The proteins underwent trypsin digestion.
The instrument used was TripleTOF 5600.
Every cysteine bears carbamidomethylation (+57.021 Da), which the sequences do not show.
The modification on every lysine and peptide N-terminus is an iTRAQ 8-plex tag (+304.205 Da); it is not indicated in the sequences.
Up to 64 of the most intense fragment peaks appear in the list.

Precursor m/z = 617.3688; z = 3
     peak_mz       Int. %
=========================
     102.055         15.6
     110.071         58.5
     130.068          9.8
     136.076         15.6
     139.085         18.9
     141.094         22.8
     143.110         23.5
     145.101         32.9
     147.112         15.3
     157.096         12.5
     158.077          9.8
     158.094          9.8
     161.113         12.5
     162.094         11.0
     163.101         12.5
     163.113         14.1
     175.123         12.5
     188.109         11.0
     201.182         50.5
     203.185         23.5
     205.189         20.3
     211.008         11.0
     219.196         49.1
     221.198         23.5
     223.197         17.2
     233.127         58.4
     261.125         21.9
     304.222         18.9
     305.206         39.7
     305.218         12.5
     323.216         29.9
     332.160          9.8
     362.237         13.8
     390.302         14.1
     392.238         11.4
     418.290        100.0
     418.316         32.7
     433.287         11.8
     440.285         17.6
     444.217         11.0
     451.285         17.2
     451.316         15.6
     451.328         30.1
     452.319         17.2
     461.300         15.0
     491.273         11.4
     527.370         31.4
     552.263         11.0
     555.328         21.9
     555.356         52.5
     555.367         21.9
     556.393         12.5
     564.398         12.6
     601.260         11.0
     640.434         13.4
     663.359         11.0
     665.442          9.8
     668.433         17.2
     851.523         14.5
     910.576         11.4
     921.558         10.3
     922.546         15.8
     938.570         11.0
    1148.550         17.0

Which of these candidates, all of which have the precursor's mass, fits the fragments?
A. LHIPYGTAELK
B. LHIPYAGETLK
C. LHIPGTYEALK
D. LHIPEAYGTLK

The peptide is LHIPYAGETLK (B). Match counts for b and y ions: 6 for A, 8 for B, 5 for C and 6 for D.

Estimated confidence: 0.99
Fragment matches: 102.055 imm(E) | 110.071 imm(H) | 136.076 imm(Y) | 332.160 internal PYA | 390.302 a1 | 418.290 b1 | 451.316 y1 | 527.370 a2 | 555.356 b2 | 564.398 y2 | 640.434 a3 | 665.442 y3 | 668.433 b3 | 851.523 y5 | 922.546 y6